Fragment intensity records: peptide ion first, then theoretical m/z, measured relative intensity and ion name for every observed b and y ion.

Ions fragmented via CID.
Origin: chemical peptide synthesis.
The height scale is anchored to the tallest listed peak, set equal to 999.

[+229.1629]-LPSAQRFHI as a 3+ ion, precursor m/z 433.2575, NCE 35
132.102 / 20 y1
269.161 / 20 y2
343.254 / 60 b1
350.698 / 10 y5^2
386.217 / 10 y6^2
416.229 / 30 y3
441.772 / 130 b6^2
478.259 / 50 y8^2
515.306 / 210 b7^2
527.339 / 40 b3
572.330 / 30 y4
583.835 / 999 b8^2
598.376 / 20 b4
700.389 / 30 y5

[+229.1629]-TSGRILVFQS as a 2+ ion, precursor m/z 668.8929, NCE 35
234.108 / 10 y2
331.218 / 30 b1
372.732 / 30 b5^2
381.177 / 20 y3
418.250 / 20 b2
429.274 / 80 b6^2
475.271 / 10 b3
478.808 / 120 b7^2
552.342 / 210 b8^2
593.329 / 20 y5
616.372 / 999 b9^2
631.372 / 30 b4
744.457 / 10 b5
857.541 / 40 b6
919.536 / 30 y8
956.609 / 120 b7
1006.568 / 80 y9
1103.677 / 90 b8

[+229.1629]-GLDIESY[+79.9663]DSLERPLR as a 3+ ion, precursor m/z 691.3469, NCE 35
271.182 / 370 y4^2
287.192 / 30 b1
288.203 / 30 y2
335.703 / 110 y5^2
385.256 / 400 y3
392.245 / 120 y6^2
400.276 / 80 b2
435.761 / 999 y7^2
493.275 / 190 y8^2
515.303 / 819 b3
541.357 / 90 y4
614.790 / 60 y9^2
628.387 / 280 b4
658.306 / 280 y10^2
670.399 / 160 y5
722.827 / 20 y11^2
757.429 / 519 b5
779.369 / 809 y12^2
783.484 / 40 y6
836.883 / 80 y13^2
844.461 / 719 b6
870.516 / 80 y7
892.919 / 40 b13^2
893.425 / 80 y14^2
949.461 / 470 b14^2
985.543 / 20 y8
1087.491 / 30 b7
1202.518 / 400 b8
1228.572 / 20 y9
1289.550 / 40 b9
1315.604 / 30 y10
1402.634 / 20 b10
1531.677 / 110 b11

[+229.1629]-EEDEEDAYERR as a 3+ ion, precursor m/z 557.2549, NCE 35
166.114 / 140 y2^2
175.119 / 60 y1
230.635 / 20 y3^2
312.167 / 30 y4^2
331.220 / 70 y2
347.685 / 999 y5^2
359.213 / 30 b1
405.199 / 190 y6^2
460.263 / 70 y3
469.720 / 170 y7^2
488.255 / 70 b2
534.241 / 639 y8^2
591.755 / 60 y9^2
603.282 / 470 b3
623.326 / 20 y4
656.276 / 40 y10^2
694.363 / 30 y5
732.325 / 220 b4
748.323 / 230 b10^2
861.368 / 120 b5
976.394 / 340 b6
1047.432 / 40 b7
1210.495 / 10 b8
1339.537 / 90 b9

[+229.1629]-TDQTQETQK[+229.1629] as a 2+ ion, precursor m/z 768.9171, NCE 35
331.218 / 110 b1
376.276 / 240 y1
446.245 / 999 b2
504.334 / 150 y2
546.298 / 40 y7^2
574.303 / 180 b3
605.382 / 549 y3
675.351 / 150 b4
734.425 / 270 y4
803.410 / 210 b5
862.483 / 170 y5
932.452 / 440 b6
963.531 / 280 y6
1033.500 / 170 b7
1091.589 / 639 y7
1161.558 / 180 b8
1206.616 / 190 y8

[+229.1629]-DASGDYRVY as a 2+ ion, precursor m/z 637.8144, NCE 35
345.197 / 50 b1
416.234 / 20 b2
437.251 / 20 y3
497.743 / 170 b7^2
503.266 / 20 b3
547.277 / 70 b8^2
560.288 / 10 b4
600.314 / 929 y4
675.315 / 999 b5
838.378 / 10 b6
859.394 / 10 y7
930.432 / 40 y8

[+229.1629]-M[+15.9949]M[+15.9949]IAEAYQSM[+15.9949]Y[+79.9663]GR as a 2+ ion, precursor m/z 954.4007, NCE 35
377.206 / 140 b1
419.152 / 10 y6^2
475.170 / 100 y3
500.683 / 10 y7^2
524.241 / 70 b2
622.206 / 70 y4
637.325 / 170 b3
692.784 / 30 y11^2
708.362 / 190 b4
709.237 / 490 y5
766.302 / 30 y12^2
837.405 / 509 b5
908.442 / 350 b6
1000.359 / 360 y7
1071.505 / 999 b7
1199.564 / 320 b8
1200.439 / 260 y9
1271.476 / 390 y10
1286.596 / 60 b9
1384.560 / 120 y11
1433.631 / 60 b10
1531.596 / 130 y12
1676.661 / 30 b11
1733.682 / 40 b12

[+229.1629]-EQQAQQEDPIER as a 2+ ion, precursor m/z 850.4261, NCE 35
359.213 / 30 b1
487.271 / 30 b2
514.298 / 999 y4
615.330 / 60 b3
629.325 / 50 y5
686.367 / 50 b4
758.368 / 10 y6
814.426 / 60 b5
886.427 / 20 y7
942.484 / 40 b6
1014.485 / 20 y8
1071.527 / 90 b7
1085.522 / 30 y9
1186.554 / 979 b8
1213.581 / 20 y10
1341.639 / 30 y11
1396.691 / 10 b10
1525.733 / 50 b11

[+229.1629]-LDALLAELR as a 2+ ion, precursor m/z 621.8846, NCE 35
175.119 / 30 y1
288.203 / 440 y2
343.254 / 150 b1
417.246 / 40 y3
458.281 / 949 b2
488.283 / 100 y4
529.318 / 190 b3
601.367 / 160 y5
642.402 / 400 b4
714.451 / 110 y6
755.486 / 500 b5
785.488 / 999 y7
826.524 / 370 b6
900.515 / 410 y8
955.566 / 979 b7
1068.650 / 250 b8

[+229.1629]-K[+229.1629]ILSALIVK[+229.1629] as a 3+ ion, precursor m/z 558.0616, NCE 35
294.218 / 90 b1^2
294.718 / 20 y3^2
350.760 / 200 b2^2
351.260 / 50 y4^2
376.276 / 360 y1
407.302 / 410 b3^2
430.294 / 20 y6^2
450.818 / 340 b4^2
475.344 / 679 y2
486.336 / 739 b5^2
486.836 / 290 y7^2
542.878 / 999 b6^2
543.378 / 529 y8^2
587.428 / 50 b1
588.428 / 450 y3
599.420 / 699 b7^2
648.955 / 200 b8^2
700.512 / 20 b2
701.512 / 200 y4
772.549 / 120 y5
813.596 / 20 b3
859.581 / 200 y6
900.628 / 20 b4
971.665 / 40 b5
972.665 / 60 y7
1084.749 / 50 b6
1085.750 / 40 y8
1197.833 / 30 b7
1296.902 / 10 b8

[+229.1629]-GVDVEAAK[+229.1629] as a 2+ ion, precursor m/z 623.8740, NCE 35
287.192 / 80 b1
376.276 / 190 y1
386.260 / 110 b2
447.313 / 120 y2
501.287 / 999 b3
518.350 / 330 y3
600.355 / 150 b4
647.393 / 180 y4
729.398 / 270 b5
746.461 / 899 y5
800.435 / 140 b6
861.488 / 200 y6
871.472 / 140 b7
960.556 / 90 y7

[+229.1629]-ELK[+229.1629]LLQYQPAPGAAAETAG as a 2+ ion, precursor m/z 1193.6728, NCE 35
647.299 / 10 y8
744.352 / 470 y9
786.482 / 10 b9^2
815.389 / 30 y10
822.000 / 220 b10^2
829.555 / 70 b3
870.527 / 20 b11^2
899.037 / 40 b12^2
912.442 / 500 y11
934.556 / 190 b13^2
942.639 / 80 b4
970.074 / 200 b14^2
1005.593 / 230 b15^2
1040.501 / 60 y12
1055.723 / 220 b5
1070.114 / 509 b16^2
1120.638 / 310 b17^2
1156.157 / 330 b18^2
1183.781 / 110 b6
1203.564 / 10 y13
1331.623 / 50 y14
1346.845 / 280 b7
1444.707 / 20 y15
1474.903 / 999 b8
1571.956 / 50 b9
1642.993 / 899 b10
1740.046 / 10 b11
1797.068 / 20 b12
1868.105 / 50 b13
1915.049 / 30 y17
1939.142 / 20 b14